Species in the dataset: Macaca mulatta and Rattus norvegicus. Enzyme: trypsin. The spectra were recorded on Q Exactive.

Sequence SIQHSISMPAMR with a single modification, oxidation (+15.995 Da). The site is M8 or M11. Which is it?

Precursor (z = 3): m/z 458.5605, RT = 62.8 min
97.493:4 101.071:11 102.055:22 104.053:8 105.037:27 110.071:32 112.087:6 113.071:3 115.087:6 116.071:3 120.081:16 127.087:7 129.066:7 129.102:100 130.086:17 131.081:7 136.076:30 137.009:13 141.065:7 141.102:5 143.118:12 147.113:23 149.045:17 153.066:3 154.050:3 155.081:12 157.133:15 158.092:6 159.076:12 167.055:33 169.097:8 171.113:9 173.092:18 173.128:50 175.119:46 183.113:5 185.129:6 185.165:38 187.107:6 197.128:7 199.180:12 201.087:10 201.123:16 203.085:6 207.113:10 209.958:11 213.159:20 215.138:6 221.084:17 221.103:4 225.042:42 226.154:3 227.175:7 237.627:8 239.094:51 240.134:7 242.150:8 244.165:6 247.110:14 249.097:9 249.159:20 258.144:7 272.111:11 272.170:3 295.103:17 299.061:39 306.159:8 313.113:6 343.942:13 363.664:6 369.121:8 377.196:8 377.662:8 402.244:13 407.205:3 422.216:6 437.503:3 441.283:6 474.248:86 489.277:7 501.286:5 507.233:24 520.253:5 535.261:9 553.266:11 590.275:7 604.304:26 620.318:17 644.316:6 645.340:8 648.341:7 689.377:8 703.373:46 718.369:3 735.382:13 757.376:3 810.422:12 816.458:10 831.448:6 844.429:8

The evidence from y4++ at 237.627, y2 at 306.159 and y4 at 474.248 fits M8 and not M11. Modified at M8: SIQHSISM[Oxidation]PAMR.

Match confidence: firm, 99%
Peak labels: 175.12 [y1]; 306.16 [y2]; 377.20 [y3]; 474.25 [y4]; 237.63 [y4++]; 201.12 [b2]; 553.27 [b5]; 158.09 [y1-NH3]; 644.32 [y6-CH4SO]; 844.43 [y8-CH4SO]; 183.11 [b2-H2O]; 535.26 [b5-H2O]; 648.34 [b6-H2O]; 735.38 [b7-H2O]; 173.13 [a2]; 101.07 [Q immonium]; 104.05 [M immonium]; 110.07 [H immonium]; 112.09 [R-NH3 immonium]